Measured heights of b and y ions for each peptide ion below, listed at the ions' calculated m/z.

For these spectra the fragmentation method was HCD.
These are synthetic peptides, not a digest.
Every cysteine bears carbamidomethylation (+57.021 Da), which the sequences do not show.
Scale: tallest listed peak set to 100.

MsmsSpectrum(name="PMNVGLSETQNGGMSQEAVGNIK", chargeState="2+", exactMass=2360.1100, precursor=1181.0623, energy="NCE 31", productMz=[147.113,229.101,260.197,343.143,431.261,442.212,530.330,601.367,612.317,699.349,730.409,858.468,929.440,945.500,1190.583,1304.626,1760.758], relInt=[33,15,8,63,100,3,17,31,31,23,20,24,15,14,32,30,10], annotation=["y_1","b_2","y_2","b_3","y_4","b_4","y_5","y_6","b_6","b_7","y_7","y_8","b_9","y_9","y_12","y_13","b_17"])

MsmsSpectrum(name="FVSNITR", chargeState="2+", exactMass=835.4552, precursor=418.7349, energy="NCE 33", productMz=[175.119,247.144,276.167,389.251,503.294,590.326,689.394], relInt=[21,5,5,4,7,100,17], annotation=["y_1","b_2","y_2","y_3","y_4","y_5","y_6"])

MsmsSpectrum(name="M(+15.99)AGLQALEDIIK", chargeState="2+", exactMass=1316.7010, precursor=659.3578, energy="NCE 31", productMz=[147.113,219.080,260.197,276.101,373.281,389.185,488.308,517.244,617.350,730.435,801.472,830.408,929.530,945.435,1042.614,1099.636,1170.673], relInt=[84,100,26,58,15,19,17,10,10,16,86,5,36,4,12,42,13], annotation=["y_1","b_2","y_2","b_3","y_3","b_4","y_4","b_5","y_5","y_6","y_7","b_8","y_8","b_9","y_9","y_10","y_11"])

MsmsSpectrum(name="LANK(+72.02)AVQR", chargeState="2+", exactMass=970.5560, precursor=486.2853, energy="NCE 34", productMz=[175.119,185.128,299.171,303.178,337.203,394.225,402.246,429.743,473.283,499.287,570.325,669.393,673.399,787.442,858.479], relInt=[20,25,7,19,6,7,31,3,75,6,1,1,41,100,56], annotation=["y_1","b_2","b_3","y_2","y_5++","y_6++","y_3","y_7++","y_4","b_4","b_5","b_6","y_5","y_6","y_7"])

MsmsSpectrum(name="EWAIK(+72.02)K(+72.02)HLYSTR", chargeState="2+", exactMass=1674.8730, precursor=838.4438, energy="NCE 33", productMz=[175.119,276.167,316.129,363.199,387.166,488.764,526.262,588.822,639.346,645.364,680.883,773.922,776.405,976.521,1037.542,1150.625,1176.637,1289.721,1360.758], relInt=[33,9,27,19,38,5,34,24,34,20,20,8,75,87,7,10,100,40,40], annotation=["y_1","y_2","b_2","y_3","b_3","y_7++","y_4","y_8++","y_5","y_9++","y_10++","y_11++","y_6","y_7","b_7","b_8","y_8","y_9","y_10"])

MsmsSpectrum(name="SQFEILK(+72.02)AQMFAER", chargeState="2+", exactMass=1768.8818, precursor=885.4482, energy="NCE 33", productMz=[175.119,216.098,304.162,363.166,375.199,492.209,522.267,605.293,653.308,718.377,781.366,852.403,989.530,1052.519,1165.603,1278.688,1407.730,1554.798], relInt=[43,80,8,24,15,30,31,10,22,4,32,95,6,88,100,42,32,29], annotation=["y_1","b_2","y_2","b_3","y_3","b_4","y_4","b_5","y_5","b_6","y_6","y_7","b_8","y_8","y_9","y_10","y_11","y_12"])

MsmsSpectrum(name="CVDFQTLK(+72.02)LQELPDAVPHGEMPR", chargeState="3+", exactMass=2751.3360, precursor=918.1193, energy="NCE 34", productMz=[175.119,272.172,363.671,403.212,412.198,497.250,589.276,603.290,659.832,724.354,726.335,823.388,844.925,864.392,922.456,944.983,993.493,1052.049,1108.520,1205.573,1318.657,1447.700,1575.758,1688.842,1888.959], relInt=[10,7,7,8,11,3,11,11,3,1,6,100,2,1,7,1,26,1,7,98,13,12,8,5,2], annotation=["y_1","y_2","y_6++","y_3","y_7++","y_9++","y_5","y_11++","y_12++","y_13++","y_6","y_7","y_15++","b_7","y_8","y_16++","y_9","y_18++","y_10","y_11","y_12","y_13","y_14","y_15","y_16"])

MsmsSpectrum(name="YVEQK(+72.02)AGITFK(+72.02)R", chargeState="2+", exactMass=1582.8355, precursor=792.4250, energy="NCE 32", productMz=[175.119,263.139,375.235,392.182,520.240,522.303,531.777,532.809,596.838,623.351,661.359,720.356,736.435,793.457,848.415,864.494,961.499,1062.547,1064.610,1192.668,1321.711,1420.779], relInt=[12,18,9,6,4,9,1,1,1,27,1,2,5,100,2,59,1,1,26,11,15,1], annotation=["y_1","b_2","y_2","b_3","b_4","y_3","b_9++","y_8++","y_9++","y_4","y_10++","b_5","y_5","y_6","b_7","y_7","b_8","b_9","y_8","y_9","y_10","y_11"])

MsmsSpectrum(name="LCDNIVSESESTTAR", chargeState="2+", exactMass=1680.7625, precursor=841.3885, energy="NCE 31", productMz=[175.119,274.122,347.204,389.149,448.251,484.220,503.192,535.283,616.276,664.326,715.344,751.358,802.376,880.401,931.419,967.433,1066.501,1179.585,1293.628,1408.655], relInt=[14,26,2,13,7,1,43,16,16,6,3,27,1,12,1,100,93,8,11,13], annotation=["y_1","b_2","y_3","b_3","y_4","y_9++","b_4","y_5","b_5","y_6","b_6","y_7","b_7","y_8","b_8","y_9","y_10","y_11","y_12","y_13"])

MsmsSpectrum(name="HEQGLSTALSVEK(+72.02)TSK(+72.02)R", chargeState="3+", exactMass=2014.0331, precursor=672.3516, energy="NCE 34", productMz=[175.119,267.109,283.140,375.235,382.219,395.167,412.698,452.189,462.267,496.275,512.757,539.791,563.315,565.273,652.305,753.353,763.431,824.390,892.473,937.474,991.542,1024.506,1078.574,1191.658,1252.617,1262.695], relInt=[37,7,7,12,5,4,8,9,37,4,5,3,81,22,5,18,56,60,100,18,25,13,61,7,9,4], annotation=["y_1","b_2","b_5++","y_2","y_5++","b_3","b_8++","b_4","y_3","y_7++","b_10++","y_8++","y_4","b_5","b_6","b_7","y_5","b_8","y_6","b_9","y_7","b_10","y_8","y_9","b_12","y_10"])

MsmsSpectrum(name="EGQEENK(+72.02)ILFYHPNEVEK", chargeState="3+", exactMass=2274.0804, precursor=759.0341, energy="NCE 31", productMz=[147.113,276.155,315.130,358.185,375.224,426.714,508.246,581.780,618.309,638.322,694.864,715.362,794.922,851.944,852.421,886.418,916.465,980.986,1015.484,1162.553,1260.611,1275.637,1388.721,1588.837], relInt=[60,45,10,2,11,27,13,16,20,39,24,100,15,25,31,5,17,10,14,29,3,30,1,1], annotation=["y_1","y_2","b_3","y_6++","y_3","y_7++","y_8++","y_9++","y_5","y_10++","y_11++","y_6","y_12++","y_13++","y_7","b_14++","y_14++","y_15++","y_8","y_9","b_10","y_10","y_11","y_12"])

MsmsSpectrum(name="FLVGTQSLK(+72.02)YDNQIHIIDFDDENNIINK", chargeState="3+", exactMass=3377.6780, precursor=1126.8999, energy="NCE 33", productMz=[147.113,261.156,261.160,374.240,844.452,959.479,1221.575,1449.686,1559.770,1559.772,1562.770], relInt=[20,100,100,27,12,12,19,23,23,23,19], annotation=["y_1","y_2","b_2","y_3","y_7","y_8","y_10","y_12","y_26++","b_26++","y_13"])

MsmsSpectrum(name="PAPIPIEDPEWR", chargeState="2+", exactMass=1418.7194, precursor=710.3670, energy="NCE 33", productMz=[169.097,175.119,266.150,361.198,379.234,490.241,521.254,587.294,702.321,831.363,930.493,944.447,1041.500,1154.584,1251.637], relInt=[29,16,22,15,8,1,30,57,7,15,1,7,100,4,12], annotation=["b_2","y_1","b_3","y_2","b_4","y_3","y_8++","y_4","y_5","y_6","b_9","y_7","y_8","y_9","y_10"])

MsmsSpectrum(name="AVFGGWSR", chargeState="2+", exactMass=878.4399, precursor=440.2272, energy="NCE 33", productMz=[171.113,175.119,262.151,355.174,375.203,448.230,505.252,562.273,709.342], relInt=[23,45,5,2,2,4,18,76,100], annotation=["b_2","y_1","y_2","y_6++","b_4","y_3","y_4","y_5","y_6"])